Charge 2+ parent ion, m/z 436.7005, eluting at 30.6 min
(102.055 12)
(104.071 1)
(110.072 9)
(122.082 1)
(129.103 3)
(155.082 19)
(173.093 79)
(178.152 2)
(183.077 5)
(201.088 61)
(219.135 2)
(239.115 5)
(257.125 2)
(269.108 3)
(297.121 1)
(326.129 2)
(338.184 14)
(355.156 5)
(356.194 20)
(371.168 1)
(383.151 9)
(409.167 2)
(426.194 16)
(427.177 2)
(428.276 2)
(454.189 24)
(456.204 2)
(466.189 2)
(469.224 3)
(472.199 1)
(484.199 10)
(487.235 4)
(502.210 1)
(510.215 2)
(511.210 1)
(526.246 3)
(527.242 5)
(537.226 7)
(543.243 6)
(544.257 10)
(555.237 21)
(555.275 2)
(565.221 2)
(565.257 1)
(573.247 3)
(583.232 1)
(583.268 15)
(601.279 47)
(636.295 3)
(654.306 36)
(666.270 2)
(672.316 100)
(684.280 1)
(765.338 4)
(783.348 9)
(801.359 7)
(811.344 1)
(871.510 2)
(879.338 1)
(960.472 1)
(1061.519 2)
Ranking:
1. AEAGGMHTV	confident, 99%
Share of listed intensity explained: 74%; Bonds covered: 7 of 8; Protein match: Regulator of chromosome condensation (RCC1, P18754); Position in protein: 72-80; Organism: Homo sapiens; Observed mass: 871.386 Da
Fragment annotation:
(102.055 12) (immonium E)
(104.071 1) (unassigned)
(110.072 9) (immonium H)
(122.082 1) (unassigned)
(129.103 3) (unassigned)
(155.082 19) (unassigned)
(173.093 79) (a2)
(178.152 2) (unassigned)
(183.077 5) (b2-H2O)
(201.088 61) (b2)
(219.135 2) (y2)
(239.115 5) (int HT)
(257.125 2) (unassigned)
(269.108 3) (int MH)
(297.121 1) (unassigned)
(326.129 2) (int GMH)
(338.184 14) (y3-H2O)
(355.156 5) (unassigned)
(356.194 20) (y3)
(371.168 1) (unassigned)
(383.151 9) (int GGMH)
(409.167 2) (unassigned)
(426.194 16) (unassigned)
(427.177 2) (int GMHT)
(428.276 2) (unassigned)
(454.189 24) (unassigned)
(456.204 2) (unassigned)
(466.189 2) (unassigned)
(469.224 3) (y4-H2O)
(472.199 1) (unassigned)
(484.199 10) (unassigned)
(487.235 4) (y4)
(502.210 1) (unassigned)
(510.215 2) (unassigned)
(511.210 1) (unassigned)
(526.246 3) (y5-H2O)
(527.242 5) (unassigned)
(537.226 7) (unassigned)
(543.243 6) (unassigned)
(544.257 10) (y5)
(555.237 21) (unassigned)
(555.275 2) (unassigned)
(565.221 2) (unassigned)
(565.257 1) (unassigned)
(573.247 3) (unassigned)
(583.232 1) (unassigned)
(583.268 15) (y6-H2O)
(601.279 47) (y6)
(636.295 3) (unassigned)
(654.306 36) (y7-H2O)
(666.270 2) (unassigned)
(672.316 100) (y7)
(684.280 1) (unassigned)
(765.338 4) (unassigned)
(783.348 9) (y8-H2O)
(801.359 7) (y8)
(811.344 1) (unassigned)
(871.510 2) (unassigned)
(879.338 1) (unassigned)
(960.472 1) (unassigned)
(1061.519 2) (unassigned)

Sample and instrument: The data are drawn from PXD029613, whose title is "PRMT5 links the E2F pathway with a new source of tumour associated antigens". Derived from Homo sapiens. The sample: strain: HCT116; material: colon cancer cells. No protease digestion was performed before the peptides were measured. The measurements were made on Orbitrap Fusion Lumos.